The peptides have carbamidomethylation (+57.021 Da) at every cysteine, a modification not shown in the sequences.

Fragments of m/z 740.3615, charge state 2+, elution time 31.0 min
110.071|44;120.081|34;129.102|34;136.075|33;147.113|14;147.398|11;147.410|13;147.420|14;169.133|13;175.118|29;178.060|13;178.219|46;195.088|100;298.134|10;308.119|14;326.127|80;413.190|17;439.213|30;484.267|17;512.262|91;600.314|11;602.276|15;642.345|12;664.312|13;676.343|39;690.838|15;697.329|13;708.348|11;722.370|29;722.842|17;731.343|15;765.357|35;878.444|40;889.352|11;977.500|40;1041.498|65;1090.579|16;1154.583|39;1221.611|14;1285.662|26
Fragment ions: 110.071 -> immonium H; 136.075 -> immonium Y; 195.088 -> b2; 298.134 -> a3; 308.119 -> b3-H2O; 326.127 -> b3; 439.213 -> b4; 512.262 -> y9-H2O^2+; 600.314 -> y6-CH4SO; 602.276 -> b5; 664.312 -> y6; 731.343 -> p-H2O^2+; 765.357 -> y7; 878.444 -> y8; 977.500 -> y9-CH4SO; 1041.498 -> y9; 1090.579 -> y10-CH4SO; 1154.583 -> y10
Interpretation: GHMLYLTGDRGIM(+15.99) (prob. 0.99)
PTMs: oxidation on M13; Elemental formula: C63H102N18O19S2; Precursor error: +5.0 ppm; Explained intensity: 61%; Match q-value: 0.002; Precursor neutral mass: 1478.708 Da; Peptide ends: one end was not made by the enzyme; Order not shown by the fragments: G1-H2, G8-M13

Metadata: Sample conditions: run type: standard; material: synthetic tryptic peptide pool. Recorded with HCD fragmentation (instrument: Orbitrap Fusion ETD). No biological sample was used; the peptides were synthesised.